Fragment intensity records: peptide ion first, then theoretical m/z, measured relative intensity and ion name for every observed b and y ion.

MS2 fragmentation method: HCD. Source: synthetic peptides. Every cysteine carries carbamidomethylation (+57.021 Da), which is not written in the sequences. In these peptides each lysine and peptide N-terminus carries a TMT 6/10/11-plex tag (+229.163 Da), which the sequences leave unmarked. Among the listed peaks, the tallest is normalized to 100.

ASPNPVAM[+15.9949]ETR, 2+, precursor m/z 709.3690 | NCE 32
175.119 (32) "y1"
276.167 (100) "y2"
301.207 (71) "b1"
388.239 (94) "b2"
405.209 (7) "y3"
410.205 (2) "y7++"
552.245 (3) "y4"
559.269 (12) "y10++"
599.335 (58) "b4"
623.282 (5) "y5"
696.388 (3) "b5"
795.456 (39) "b6"
819.403 (16) "y7"
866.493 (32) "b7"
933.446 (4) "y8"
1013.529 (8) "b8"
1030.499 (50) "y9"
1117.531 (32) "y10"
1142.571 (27) "b9"
1243.619 (7) "b10"

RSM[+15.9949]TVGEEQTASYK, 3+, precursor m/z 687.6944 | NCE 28
310.673 (4) "b3++"
313.689 (2) "y3++"
376.276 (37) "y1"
386.271 (2) "b1"
399.732 (4) "y5++"
410.731 (5) "b5++"
439.242 (2) "b6++"
463.761 (5) "y6++"
503.763 (24) "b7++"
539.339 (40) "y2"
568.284 (32) "b8++"
620.339 (2) "b3"
626.371 (100) "y3"
632.314 (70) "b9++"
682.838 (91) "b10++"
697.408 (77) "y4"
718.356 (77) "b11++"
761.872 (34) "b12++"
798.456 (38) "y5"
820.455 (3) "b5"
843.404 (7) "b13++"
926.514 (10) "y6"
1006.519 (3) "b7"
1055.557 (6) "y7"
1135.562 (3) "b8"
1263.620 (2) "b9"

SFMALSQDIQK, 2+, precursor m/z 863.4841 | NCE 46
317.202 (97) "b1"
376.276 (37) "y1"
464.271 (100) "b2"
504.334 (20) "y2"
595.311 (97) "b3"
617.418 (14) "y3"
666.348 (68) "b4"
732.445 (5) "y4"
779.432 (17) "b5"
866.464 (6) "b6"
947.536 (3) "y6"
994.523 (2) "b7"
1109.550 (10) "b8"

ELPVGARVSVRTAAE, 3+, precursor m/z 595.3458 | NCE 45
148.060 (21) "y1"
219.098 (15) "y2"
290.135 (1) "y3"
359.213 (57) "b1"
472.297 (100) "b2"
476.793 (5) "b7++"
494.780 (3) "y9++"
547.283 (3) "y5"
569.350 (8) "b3"
569.843 (6) "b9++"
619.377 (8) "b10++"
646.352 (4) "y6"
656.870 (7) "y13++"
668.418 (10) "b4"
713.412 (9) "y14++"
725.440 (18) "b5"
733.384 (13) "y7"
783.470 (2) "b13++"
796.477 (4) "b6"
832.452 (12) "y8"

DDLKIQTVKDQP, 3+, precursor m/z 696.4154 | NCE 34
116.071 (10) "y1"
345.197 (40) "b1"
460.224 (100) "b2"
465.787 (55) "b4++"
522.329 (55) "b5++"
573.308 (15) "b3"
586.358 (65) "b6++"
636.882 (40) "b7++"
686.416 (20) "b8++"
716.414 (25) "y4"
757.969 (20) "y9++"
814.511 (65) "y10++"
815.482 (25) "y5"
865.045 (5) "b9++"
872.024 (30) "y11++"
916.530 (30) "y6"
922.558 (15) "b10++"
930.566 (15) "b4"
986.588 (10) "b11++"
1044.589 (15) "y7"
1157.673 (10) "y8"
1171.709 (5) "b6"
1272.756 (5) "b7"

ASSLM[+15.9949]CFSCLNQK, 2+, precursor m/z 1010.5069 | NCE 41
301.207 (59) "b1"
376.276 (76) "y1"
388.239 (55) "b2"
475.271 (100) "b3"
504.334 (44) "y2"
588.355 (76) "b4"
618.377 (60) "y3"
731.461 (35) "y4"
735.391 (10) "b5"
891.492 (33) "y5"
895.422 (6) "b6"
978.524 (90) "y6"
1125.592 (34) "y7"
1285.623 (17) "y8"

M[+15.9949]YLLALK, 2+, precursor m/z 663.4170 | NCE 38
376.276 (100) "y1"
377.206 (30) "b1"
489.360 (49) "y2"
540.269 (11) "b2"
560.397 (57) "y3"
653.353 (10) "b3"
673.481 (35) "y4"
766.437 (5) "b4"
786.565 (15) "y5"
837.474 (4) "b5"
949.628 (16) "y6"

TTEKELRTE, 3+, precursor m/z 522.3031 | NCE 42
148.060 (14) "y1"
249.108 (21) "y2"
331.218 (16) "b1"
405.209 (5) "y3"
432.266 (8) "b2"
459.787 (38) "b4++"
502.801 (18) "y6++"
518.293 (68) "y4"
524.308 (100) "b5++"
561.308 (17) "b3"
580.850 (29) "b6++"
617.846 (19) "y8++"
647.336 (9) "y5"

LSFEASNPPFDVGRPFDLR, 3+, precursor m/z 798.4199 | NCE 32
175.119 (8) "y1"
288.203 (100) "y2"
343.254 (7) "b1"
430.286 (3) "b2"
480.275 (15) "y8++"
577.355 (2) "b3"
647.351 (4) "y5"
706.397 (7) "b4"
708.375 (5) "y12++"
777.434 (5) "b5"
808.913 (1) "y14++"
844.431 (3) "y15++"
864.466 (5) "b6"
873.954 (4) "b14++"
959.542 (2) "y8"
978.509 (13) "b7"
982.487 (1) "y17++"
1026.003 (4) "y18++"
1053.528 (69) "b17++"
1110.070 (2) "b18++"
1434.710 (4) "b11"

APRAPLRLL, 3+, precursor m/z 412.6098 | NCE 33
132.102 (20) "y1"
245.186 (9) "y2"
277.684 (100) "b3++"
301.207 (73) "b1"
306.216 (45) "y5++"
313.203 (40) "b4++"
341.734 (3) "y6++"
361.729 (6) "b5++"
398.260 (3) "b2"
401.287 (12) "y3"
418.271 (36) "b6++"
419.785 (1) "y7++"
468.311 (19) "y8++"
496.322 (3) "b7++"
514.371 (17) "y4"
554.361 (3) "b3"
611.424 (57) "y5"
682.461 (24) "y6"